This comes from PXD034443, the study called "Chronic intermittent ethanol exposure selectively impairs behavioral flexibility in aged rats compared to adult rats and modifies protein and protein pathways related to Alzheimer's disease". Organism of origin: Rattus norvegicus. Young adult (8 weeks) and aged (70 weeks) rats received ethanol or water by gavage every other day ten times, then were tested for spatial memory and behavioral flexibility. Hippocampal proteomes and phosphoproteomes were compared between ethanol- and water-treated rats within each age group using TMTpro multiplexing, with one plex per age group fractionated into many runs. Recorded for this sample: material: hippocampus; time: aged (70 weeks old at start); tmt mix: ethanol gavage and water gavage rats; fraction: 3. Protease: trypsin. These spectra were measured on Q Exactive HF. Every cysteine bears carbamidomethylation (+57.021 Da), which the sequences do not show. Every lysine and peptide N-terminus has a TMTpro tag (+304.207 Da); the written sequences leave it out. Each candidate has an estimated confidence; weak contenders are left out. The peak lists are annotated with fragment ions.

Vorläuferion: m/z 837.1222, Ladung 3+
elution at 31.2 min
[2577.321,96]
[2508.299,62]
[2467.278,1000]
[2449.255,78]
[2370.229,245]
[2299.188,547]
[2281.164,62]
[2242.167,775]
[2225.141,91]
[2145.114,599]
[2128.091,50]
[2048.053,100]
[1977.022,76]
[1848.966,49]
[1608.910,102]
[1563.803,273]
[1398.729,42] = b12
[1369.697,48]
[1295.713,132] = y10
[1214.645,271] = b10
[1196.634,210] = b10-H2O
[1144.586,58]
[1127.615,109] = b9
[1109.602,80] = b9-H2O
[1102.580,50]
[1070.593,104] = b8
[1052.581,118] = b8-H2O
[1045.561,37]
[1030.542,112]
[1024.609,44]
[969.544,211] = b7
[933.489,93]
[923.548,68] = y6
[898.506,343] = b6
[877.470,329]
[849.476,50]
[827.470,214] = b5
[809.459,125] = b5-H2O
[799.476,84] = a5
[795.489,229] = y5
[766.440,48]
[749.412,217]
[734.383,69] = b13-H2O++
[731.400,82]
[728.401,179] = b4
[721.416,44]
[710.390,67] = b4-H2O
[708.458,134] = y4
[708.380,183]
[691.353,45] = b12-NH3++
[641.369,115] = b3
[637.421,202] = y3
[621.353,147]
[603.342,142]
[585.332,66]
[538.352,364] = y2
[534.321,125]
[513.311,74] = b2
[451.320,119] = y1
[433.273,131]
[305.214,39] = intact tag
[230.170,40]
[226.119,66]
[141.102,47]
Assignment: AHQSVAATGSPSSTQSAVSK 99%
Modifications: only the fixed ones
Chemical formula: C93[13C]14H179N27[15N]4O37
Theoretical neutral mass: 2508.3429 Da
Matched intensity: 37%
Cleavages seen: 16 of 19
Protein match: NADH dehydrogenase [ubiquinone] iron-sulfur protein 7, mitochondrial (Ndufs7, A6K8N6)
Observed mass: 2508.345 Da
Residues the ladder does not order: A1-H2, P11-S12, S13-T14
Probable second peptide in the scan: QTSQQPAGPPAQQRPPPQGGPPQPGPGPQR (4+, m/z 836.44): b2 534.321, b3 621.353, y7 708.380, b4 749.412, b5 877.470, y9 933.489, y10 1030.542, b7 1045.561, b8 1102.580, y12 1144.586, y14 1369.697, y16 1563.803